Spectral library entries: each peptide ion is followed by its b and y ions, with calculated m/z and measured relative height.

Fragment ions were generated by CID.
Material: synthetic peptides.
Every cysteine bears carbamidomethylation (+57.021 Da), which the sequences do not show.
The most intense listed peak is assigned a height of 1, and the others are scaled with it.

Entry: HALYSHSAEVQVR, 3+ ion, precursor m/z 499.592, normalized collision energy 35
175.119; 0.060 <y1> / 209.103; 0.320 <b2>
274.187; 0.030 <y2> / 286.645; 0.070 <b5++>
315.682; 0.050 <y5++> / 322.187; 0.050 <b3>
355.174; 0.530 <b6++> / 394.717; 0.020 <y7++>
398.690; 0.640 <b7++> / 402.246; 0.140 <y3>
434.209; 0.200 <b8++> / 463.246; 0.160 <y8++>
485.251; 0.160 <b4> / 506.762; 0.050 <y9++>
548.265; 0.090 <b10++> / 572.283; 0.200 <b5>
588.294; 0.250 <y10++> / 612.294; 0.130 <b11++>
630.357; 0.420 <y5> / 644.836; 1.000 <y11++>
661.828; 0.070 <b12++> / 680.354; 0.730 <y12++>
701.394; 0.550 <y6> / 709.342; 0.070 <b6>
788.426; 0.800 <y7> / 925.485; 0.020 <y8>
1012.517; 0.020 <y9>

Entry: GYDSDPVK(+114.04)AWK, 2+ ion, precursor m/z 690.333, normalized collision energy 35
221.092; 0.050 <b2> / 333.192; 0.080 <y2>
336.119; 0.120 <b3> / 404.229; 0.170 <y3>
421.748; 0.130 <y6++> / 423.151; 0.060 <b4>
479.261; 0.050 <y7++> / 488.722; 0.010 <b8++>
522.777; 0.100 <y8++> / 524.241; 0.020 <b9++>
538.178; 0.230 <b5> / 580.291; 0.230 <y9++>
617.280; 0.010 <b10++> / 635.231; 0.020 <b6>
646.367; 0.220 <y4> / 661.822; 0.080 <y10++>
734.299; 0.090 <b7> / 745.436; 0.030 <y5>
842.488; 1.000 <y6> / 957.515; 0.170 <y7>
976.437; 0.170 <b8> / 1044.547; 0.160 <y8>
1047.474; 0.110 <b9> / 1159.574; 0.090 <y9>
1233.553; 0.180 <b10>

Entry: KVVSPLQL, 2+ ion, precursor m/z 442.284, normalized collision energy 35
132.102; 0.090 <y1> / 228.171; 0.020 <b2>
256.166; 0.030 <b5++> / 260.160; 0.140 <y2>
312.708; 0.160 <b6++> / 327.239; 0.550 <b3>
373.245; 0.010 <y3> / 376.737; 1.000 <b7++>
414.271; 0.470 <b4> / 470.297; 0.290 <y4>
511.324; 0.070 <b5> / 557.329; 0.490 <y5>
624.408; 0.390 <b6> / 656.398; 0.030 <y6>
752.466; 0.670 <b7>

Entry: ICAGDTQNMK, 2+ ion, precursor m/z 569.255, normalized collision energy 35
274.122; 0.260 <b2> / 278.153; 0.010 <y2>
345.159; 0.090 <b3> / 392.196; 0.020 <y3>
402.181; 0.020 <b4> / 512.713; 0.370 <y9++>
517.208; 0.070 <b5> / 520.255; 0.070 <y4>
618.255; 0.020 <b6> / 621.302; 0.130 <y5>
736.329; 0.050 <y6> / 746.314; 0.010 <b7>
793.351; 0.350 <y7> / 860.357; 0.020 <b8>
864.388; 1.000 <y8> / 991.397; 0.030 <b9>
1024.419; 0.040 <y9>

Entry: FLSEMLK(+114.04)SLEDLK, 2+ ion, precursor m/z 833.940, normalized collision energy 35
260.197; 0.100 <y2> / 261.160; 0.040 <b2>
348.192; 0.060 <b3> / 375.224; 0.150 <y3>
473.764; 0.060 <y7++> / 477.234; 0.040 <b4>
482.252; 0.020 <b7++> / 504.266; 0.190 <y4>
530.306; 0.030 <y8++> / 595.826; 0.070 <y9++>
608.275; 0.060 <b5> / 617.350; 0.140 <y5>
646.831; 0.030 <b10++> / 660.347; 0.040 <y10++>
703.863; 0.460 <y11++> / 704.383; 1.000 <y6>
721.359; 0.100 <b6> / 760.405; 0.070 <y12++>
946.520; 0.460 <y7> / 963.497; 0.370 <b7>
1050.529; 0.070 <b8> / 1059.604; 0.280 <y8>
1163.613; 0.120 <b9> / 1190.645; 0.200 <y9>
1292.656; 0.150 <b10> / 1319.688; 0.060 <y10>
1406.720; 0.140 <y11> / 1407.682; 0.260 <b11>
1519.804; 0.010 <y12> / 1520.766; 0.110 <b12>